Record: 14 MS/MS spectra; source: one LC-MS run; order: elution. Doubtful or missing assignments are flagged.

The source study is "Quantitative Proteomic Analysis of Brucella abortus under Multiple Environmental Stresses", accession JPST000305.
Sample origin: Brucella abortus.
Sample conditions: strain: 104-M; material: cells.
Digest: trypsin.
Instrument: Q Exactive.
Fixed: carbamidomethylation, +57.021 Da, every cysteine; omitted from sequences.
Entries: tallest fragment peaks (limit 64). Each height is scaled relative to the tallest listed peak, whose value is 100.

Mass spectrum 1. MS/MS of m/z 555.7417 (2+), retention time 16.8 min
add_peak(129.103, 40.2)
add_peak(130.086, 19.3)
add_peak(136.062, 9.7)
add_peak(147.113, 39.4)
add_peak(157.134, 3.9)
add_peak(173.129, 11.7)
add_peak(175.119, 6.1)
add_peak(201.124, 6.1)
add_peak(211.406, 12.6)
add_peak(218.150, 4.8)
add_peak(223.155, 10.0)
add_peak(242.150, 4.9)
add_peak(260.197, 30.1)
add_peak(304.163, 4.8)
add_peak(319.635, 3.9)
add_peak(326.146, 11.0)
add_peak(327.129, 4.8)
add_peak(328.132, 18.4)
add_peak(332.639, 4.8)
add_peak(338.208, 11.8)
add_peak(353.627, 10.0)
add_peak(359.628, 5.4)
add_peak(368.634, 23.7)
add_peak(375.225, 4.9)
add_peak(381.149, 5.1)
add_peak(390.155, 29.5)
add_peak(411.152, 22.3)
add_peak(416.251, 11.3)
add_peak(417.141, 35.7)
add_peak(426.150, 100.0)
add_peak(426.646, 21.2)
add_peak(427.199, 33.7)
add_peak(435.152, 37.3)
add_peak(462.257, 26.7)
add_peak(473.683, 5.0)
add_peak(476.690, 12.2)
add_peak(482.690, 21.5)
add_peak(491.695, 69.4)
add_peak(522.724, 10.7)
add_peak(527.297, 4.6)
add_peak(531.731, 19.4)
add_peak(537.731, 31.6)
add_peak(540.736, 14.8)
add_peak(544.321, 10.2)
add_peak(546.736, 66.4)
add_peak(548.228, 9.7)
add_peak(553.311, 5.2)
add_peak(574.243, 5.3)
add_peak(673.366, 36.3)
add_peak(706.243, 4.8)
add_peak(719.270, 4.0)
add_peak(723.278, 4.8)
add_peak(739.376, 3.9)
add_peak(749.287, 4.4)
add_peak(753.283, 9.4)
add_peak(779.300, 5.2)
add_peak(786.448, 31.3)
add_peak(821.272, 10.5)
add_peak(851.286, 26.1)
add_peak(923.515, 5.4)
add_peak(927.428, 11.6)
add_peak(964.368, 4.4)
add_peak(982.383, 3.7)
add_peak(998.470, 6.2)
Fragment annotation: -
Best hit: no confident match

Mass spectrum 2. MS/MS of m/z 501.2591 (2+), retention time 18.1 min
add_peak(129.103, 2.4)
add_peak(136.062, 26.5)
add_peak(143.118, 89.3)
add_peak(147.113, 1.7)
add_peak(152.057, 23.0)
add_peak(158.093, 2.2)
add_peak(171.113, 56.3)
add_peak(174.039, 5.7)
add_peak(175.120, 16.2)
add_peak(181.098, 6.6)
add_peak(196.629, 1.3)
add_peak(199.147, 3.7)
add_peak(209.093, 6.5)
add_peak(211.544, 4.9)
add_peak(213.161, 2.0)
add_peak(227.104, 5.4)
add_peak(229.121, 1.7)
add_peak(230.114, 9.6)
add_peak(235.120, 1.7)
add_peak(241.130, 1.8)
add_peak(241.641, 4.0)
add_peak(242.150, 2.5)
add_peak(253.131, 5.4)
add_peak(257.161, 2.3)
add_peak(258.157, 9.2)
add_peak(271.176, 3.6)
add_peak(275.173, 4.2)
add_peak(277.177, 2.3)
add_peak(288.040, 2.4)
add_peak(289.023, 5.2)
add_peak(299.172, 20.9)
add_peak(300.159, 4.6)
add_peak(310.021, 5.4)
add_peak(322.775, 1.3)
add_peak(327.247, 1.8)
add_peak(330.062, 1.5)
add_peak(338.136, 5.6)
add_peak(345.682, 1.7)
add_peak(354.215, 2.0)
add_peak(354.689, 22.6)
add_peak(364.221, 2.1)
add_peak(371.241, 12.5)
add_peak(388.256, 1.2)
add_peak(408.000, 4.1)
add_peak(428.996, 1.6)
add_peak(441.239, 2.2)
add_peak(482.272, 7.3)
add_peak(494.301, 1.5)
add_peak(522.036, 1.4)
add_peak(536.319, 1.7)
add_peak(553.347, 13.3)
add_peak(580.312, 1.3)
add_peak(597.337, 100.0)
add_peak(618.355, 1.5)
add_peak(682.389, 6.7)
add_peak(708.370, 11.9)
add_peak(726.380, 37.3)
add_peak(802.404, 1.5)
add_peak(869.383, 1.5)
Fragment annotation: -
Best hit: no peptide assigned

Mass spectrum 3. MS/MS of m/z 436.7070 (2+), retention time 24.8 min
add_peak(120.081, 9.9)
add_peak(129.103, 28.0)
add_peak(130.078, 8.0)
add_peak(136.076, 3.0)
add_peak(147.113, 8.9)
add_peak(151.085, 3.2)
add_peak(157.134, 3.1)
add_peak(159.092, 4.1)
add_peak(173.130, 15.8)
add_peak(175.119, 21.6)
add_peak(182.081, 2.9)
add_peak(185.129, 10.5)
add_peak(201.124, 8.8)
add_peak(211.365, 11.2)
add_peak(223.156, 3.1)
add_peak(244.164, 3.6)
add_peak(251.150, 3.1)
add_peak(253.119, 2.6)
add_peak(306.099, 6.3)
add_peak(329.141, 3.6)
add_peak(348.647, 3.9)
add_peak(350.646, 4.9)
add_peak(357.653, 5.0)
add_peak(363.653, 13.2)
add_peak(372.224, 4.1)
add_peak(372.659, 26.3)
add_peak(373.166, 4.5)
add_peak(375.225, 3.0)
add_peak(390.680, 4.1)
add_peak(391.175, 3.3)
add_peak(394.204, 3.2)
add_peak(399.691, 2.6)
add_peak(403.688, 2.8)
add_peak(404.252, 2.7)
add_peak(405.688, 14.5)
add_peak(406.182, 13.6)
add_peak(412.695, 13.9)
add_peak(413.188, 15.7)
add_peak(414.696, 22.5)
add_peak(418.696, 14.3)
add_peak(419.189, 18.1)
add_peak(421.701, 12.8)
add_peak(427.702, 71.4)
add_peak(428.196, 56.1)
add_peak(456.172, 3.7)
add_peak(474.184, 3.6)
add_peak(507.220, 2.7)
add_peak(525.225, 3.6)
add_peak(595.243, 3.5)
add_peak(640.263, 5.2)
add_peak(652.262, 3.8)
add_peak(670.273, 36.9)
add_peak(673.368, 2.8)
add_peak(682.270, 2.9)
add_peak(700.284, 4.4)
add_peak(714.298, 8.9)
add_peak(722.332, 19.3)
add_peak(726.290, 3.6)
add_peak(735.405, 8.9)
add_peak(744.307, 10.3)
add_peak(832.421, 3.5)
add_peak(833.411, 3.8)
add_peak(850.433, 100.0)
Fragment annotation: -
Best hit: not identified

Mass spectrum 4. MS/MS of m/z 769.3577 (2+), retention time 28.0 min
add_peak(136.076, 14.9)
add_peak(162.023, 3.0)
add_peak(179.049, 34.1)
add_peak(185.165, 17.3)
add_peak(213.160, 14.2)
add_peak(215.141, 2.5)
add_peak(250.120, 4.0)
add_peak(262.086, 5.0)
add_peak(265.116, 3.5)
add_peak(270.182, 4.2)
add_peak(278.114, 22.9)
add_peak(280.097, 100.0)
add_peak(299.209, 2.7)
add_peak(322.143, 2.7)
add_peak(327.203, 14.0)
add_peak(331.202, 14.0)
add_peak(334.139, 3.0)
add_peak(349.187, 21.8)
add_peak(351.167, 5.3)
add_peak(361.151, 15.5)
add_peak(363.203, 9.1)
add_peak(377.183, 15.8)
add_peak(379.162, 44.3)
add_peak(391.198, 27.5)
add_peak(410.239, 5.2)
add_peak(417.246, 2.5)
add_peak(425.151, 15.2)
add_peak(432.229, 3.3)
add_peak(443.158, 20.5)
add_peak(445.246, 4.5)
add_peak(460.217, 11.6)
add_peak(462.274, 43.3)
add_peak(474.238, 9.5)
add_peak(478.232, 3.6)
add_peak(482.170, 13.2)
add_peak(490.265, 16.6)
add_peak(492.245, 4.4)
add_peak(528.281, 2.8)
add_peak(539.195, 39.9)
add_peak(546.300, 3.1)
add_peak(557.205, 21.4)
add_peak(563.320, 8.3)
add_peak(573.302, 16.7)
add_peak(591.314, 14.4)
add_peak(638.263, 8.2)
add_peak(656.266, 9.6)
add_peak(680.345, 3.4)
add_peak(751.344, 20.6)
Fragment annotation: -
Best hit: none found

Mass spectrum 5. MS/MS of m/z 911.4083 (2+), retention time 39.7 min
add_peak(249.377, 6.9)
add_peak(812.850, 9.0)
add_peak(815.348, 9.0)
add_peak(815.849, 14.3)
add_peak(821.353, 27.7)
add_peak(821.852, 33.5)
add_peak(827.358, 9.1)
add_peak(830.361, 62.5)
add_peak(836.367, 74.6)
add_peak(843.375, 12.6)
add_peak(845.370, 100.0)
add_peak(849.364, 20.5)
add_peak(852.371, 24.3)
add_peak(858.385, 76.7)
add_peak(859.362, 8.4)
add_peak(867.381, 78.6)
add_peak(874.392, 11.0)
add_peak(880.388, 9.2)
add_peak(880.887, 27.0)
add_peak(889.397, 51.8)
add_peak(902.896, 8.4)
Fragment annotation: -
Best hit: unidentified

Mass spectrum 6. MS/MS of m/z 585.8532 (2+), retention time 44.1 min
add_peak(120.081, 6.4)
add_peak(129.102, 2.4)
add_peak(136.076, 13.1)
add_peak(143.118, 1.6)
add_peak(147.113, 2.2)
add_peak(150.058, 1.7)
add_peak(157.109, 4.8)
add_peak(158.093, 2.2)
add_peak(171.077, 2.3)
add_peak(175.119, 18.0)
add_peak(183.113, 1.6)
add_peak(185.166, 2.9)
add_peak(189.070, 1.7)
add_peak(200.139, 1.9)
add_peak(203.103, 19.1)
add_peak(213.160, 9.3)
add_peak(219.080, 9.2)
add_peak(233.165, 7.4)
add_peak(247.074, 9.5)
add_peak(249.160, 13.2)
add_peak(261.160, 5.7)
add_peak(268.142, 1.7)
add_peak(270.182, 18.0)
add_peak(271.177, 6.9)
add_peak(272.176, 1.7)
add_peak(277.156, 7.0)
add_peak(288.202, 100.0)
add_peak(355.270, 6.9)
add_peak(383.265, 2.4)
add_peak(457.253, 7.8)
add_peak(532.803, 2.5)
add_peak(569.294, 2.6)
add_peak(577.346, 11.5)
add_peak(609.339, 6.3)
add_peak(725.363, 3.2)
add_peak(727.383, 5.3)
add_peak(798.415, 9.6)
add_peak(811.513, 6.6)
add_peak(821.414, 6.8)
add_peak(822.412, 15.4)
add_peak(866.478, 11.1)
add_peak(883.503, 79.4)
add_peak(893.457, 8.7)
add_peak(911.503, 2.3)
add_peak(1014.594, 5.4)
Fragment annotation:
m/z 175.119: y1
m/z 288.202: y2
m/z 1014.594: y9
m/z 883.503: b8
m/z 157.109: y1-H2O
m/z 158.093: y1-NH3
m/z 271.177: y2-NH3
m/z 268.142: b2-NH3
m/z 866.478: b8-NH3
m/z 577.346: prec-NH3++
Best hit: RQVTLGLDLR
Chance of being right: 70%
Could also be: anything else (30%)

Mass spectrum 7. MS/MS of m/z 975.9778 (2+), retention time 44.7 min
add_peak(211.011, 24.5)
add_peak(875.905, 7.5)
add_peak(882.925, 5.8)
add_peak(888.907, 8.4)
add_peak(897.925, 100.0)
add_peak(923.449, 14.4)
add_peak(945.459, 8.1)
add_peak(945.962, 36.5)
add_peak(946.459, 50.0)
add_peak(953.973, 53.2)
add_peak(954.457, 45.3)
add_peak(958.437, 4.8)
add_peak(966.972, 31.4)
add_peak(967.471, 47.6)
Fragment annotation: -
Best hit: none found

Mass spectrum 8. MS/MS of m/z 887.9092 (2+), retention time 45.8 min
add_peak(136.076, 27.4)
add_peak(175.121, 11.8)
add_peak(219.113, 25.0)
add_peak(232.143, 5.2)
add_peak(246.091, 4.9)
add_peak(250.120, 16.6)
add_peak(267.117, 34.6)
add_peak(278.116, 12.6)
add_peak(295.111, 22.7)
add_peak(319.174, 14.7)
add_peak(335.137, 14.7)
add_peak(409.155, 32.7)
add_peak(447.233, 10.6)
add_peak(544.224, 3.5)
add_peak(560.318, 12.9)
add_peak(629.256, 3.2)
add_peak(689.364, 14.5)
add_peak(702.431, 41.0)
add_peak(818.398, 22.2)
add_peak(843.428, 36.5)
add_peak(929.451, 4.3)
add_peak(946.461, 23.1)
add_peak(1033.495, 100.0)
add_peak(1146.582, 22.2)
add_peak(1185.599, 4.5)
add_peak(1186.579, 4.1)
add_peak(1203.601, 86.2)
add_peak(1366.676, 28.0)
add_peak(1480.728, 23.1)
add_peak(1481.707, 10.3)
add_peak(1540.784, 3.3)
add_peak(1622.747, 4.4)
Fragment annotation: -
Best hit: no peptide assigned

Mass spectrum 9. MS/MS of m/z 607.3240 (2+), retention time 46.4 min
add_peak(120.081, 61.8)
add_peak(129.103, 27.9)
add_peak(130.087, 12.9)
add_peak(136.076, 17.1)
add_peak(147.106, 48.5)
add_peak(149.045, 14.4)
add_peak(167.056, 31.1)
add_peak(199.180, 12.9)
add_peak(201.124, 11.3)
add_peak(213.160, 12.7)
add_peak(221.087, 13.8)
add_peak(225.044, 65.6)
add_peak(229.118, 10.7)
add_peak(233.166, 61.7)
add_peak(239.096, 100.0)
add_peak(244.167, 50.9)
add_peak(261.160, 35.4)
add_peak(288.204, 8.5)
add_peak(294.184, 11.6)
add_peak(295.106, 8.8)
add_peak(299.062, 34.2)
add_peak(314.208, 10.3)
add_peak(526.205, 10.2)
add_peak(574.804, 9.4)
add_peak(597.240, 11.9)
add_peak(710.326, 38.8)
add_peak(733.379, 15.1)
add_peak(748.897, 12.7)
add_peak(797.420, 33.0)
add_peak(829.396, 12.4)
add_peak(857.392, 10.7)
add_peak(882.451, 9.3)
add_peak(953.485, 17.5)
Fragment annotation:
m/z 244.167: y2
m/z 882.451: y7
m/z 953.485: y8
m/z 261.160: b2
m/z 857.392: b7
m/z 129.103: y1-H2O
m/z 130.087: y1-NH3
m/z 233.166: a2
m/z 829.396: a7
m/z 526.205: int. SDHW
m/z 120.081: imm(F)
Best hit: FLASDHWIPK
Chance of being right: 85%
Could also be: anything else (15%)

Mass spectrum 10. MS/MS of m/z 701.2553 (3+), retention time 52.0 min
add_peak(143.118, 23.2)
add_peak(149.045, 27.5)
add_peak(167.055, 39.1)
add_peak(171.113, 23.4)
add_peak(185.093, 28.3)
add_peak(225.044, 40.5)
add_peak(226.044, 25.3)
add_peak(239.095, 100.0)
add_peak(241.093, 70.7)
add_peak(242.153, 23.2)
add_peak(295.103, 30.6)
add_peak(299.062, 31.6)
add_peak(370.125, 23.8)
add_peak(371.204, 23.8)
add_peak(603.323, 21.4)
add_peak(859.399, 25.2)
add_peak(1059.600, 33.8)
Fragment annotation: -
Best hit: unidentified

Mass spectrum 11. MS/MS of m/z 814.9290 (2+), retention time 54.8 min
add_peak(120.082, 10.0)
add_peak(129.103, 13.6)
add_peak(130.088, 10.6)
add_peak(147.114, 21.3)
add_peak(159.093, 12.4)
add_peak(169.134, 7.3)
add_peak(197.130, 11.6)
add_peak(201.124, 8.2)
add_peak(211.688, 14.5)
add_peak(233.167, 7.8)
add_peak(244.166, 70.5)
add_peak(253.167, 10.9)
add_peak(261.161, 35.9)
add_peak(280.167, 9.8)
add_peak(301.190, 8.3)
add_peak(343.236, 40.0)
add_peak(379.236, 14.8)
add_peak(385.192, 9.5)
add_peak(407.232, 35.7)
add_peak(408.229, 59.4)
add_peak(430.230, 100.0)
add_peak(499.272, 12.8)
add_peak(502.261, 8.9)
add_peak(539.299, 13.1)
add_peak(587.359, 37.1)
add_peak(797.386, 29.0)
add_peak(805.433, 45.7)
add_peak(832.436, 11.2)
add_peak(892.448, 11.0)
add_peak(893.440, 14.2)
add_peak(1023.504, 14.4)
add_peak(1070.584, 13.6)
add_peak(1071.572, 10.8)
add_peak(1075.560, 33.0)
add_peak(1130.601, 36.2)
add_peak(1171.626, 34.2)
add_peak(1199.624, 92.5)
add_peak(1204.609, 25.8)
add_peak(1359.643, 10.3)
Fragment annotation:
m/z 147.114: y1
m/z 430.230: y4
m/z 1359.643: y12
m/z 539.299: b5
m/z 1070.584: b9
m/z 1199.624: b10
m/z 129.103: y1-H2O
m/z 130.088: y1-NH3
m/z 253.167: b2-NH3
m/z 1171.626: a10
m/z 120.082: imm(F)
m/z 159.093: imm(W)
Best hit: IRPGDVVWFEPGEK
Chance of being right: 85%
Could also be: anything else (15%)
Another precursor seems to contribute: TPWIANLAMKPETR, 2+, precursor 814.44. Ions: b3 385.192, y4 502.261, y7 832.436, y10 1130.601

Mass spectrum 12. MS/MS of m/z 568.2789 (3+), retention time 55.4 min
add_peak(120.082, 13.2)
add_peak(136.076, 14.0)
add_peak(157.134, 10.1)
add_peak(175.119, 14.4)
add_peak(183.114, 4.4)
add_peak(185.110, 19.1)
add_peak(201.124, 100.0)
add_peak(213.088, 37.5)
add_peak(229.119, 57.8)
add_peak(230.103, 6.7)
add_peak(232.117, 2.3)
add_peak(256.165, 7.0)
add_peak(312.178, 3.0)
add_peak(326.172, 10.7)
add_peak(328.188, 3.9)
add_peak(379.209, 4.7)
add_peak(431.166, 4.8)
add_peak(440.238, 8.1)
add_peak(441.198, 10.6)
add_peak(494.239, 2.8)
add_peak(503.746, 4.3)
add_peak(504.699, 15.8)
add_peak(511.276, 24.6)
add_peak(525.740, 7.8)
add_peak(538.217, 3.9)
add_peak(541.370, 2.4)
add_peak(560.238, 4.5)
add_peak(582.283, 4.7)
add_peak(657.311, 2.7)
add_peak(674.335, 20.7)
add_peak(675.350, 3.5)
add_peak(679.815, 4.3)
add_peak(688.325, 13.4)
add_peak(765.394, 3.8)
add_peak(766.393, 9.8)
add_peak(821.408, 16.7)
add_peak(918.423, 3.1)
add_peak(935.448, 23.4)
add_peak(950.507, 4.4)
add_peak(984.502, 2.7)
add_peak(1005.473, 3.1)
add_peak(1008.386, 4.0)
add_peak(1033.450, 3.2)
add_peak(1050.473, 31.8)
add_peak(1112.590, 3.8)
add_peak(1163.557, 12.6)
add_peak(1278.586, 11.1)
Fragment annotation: -
Best hit: no reliable match

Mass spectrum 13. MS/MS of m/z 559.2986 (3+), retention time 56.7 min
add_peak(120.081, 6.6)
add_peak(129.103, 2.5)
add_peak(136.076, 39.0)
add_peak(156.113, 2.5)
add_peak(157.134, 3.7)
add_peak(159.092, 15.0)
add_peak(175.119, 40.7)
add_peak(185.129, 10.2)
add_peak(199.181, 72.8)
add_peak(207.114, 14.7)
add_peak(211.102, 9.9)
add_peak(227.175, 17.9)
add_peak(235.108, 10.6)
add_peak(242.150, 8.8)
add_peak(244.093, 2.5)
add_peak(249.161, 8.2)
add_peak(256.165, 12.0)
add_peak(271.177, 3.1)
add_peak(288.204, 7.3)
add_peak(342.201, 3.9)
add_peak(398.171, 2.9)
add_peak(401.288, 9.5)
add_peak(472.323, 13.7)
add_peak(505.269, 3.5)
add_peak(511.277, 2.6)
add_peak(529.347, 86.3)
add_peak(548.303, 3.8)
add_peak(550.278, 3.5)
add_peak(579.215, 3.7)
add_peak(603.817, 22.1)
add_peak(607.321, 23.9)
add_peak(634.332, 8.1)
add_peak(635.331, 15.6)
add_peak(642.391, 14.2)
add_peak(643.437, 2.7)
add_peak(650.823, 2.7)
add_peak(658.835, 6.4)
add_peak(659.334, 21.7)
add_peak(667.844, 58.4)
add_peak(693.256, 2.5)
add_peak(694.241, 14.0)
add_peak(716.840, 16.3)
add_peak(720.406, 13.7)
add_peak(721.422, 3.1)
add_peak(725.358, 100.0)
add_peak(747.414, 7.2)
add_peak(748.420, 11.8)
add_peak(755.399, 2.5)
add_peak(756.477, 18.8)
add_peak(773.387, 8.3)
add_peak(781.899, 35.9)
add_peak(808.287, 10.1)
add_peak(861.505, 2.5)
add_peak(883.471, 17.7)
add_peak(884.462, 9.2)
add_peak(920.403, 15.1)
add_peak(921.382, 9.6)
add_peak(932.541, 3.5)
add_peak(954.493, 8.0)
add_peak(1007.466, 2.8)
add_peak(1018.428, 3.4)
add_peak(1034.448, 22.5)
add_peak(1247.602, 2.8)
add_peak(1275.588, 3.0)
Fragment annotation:
m/z 175.119: y1
m/z 667.844: y11++
m/z 725.358: y12++
m/z 781.899: y13++
m/z 227.175: b2
m/z 342.201: b3
m/z 658.835: y11-H2O++
m/z 659.334: y11-NH3++
m/z 716.840: y12-NH3++
m/z 773.387: y13-NH3++
m/z 199.181: a2
m/z 120.081: imm(F)
Best hit: LLDVVKDEFDRNGR
Chance of being right: 60%
Could also be: anything else (40%)

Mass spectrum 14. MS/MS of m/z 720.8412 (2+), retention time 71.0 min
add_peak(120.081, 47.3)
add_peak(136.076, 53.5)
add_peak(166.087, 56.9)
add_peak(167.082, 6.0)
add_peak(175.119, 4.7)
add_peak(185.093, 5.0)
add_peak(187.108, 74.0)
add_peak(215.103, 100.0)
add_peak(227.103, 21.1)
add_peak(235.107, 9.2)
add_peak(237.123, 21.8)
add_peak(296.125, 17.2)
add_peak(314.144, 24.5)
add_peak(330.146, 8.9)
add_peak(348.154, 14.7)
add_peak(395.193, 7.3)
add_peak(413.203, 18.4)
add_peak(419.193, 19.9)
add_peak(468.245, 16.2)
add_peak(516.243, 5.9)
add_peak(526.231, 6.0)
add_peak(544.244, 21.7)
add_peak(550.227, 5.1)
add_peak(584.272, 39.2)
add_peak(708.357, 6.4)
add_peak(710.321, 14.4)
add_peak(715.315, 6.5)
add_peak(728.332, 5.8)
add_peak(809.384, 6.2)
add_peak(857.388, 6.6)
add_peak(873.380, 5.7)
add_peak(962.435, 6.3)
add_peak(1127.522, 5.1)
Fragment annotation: -
Best hit: no confident match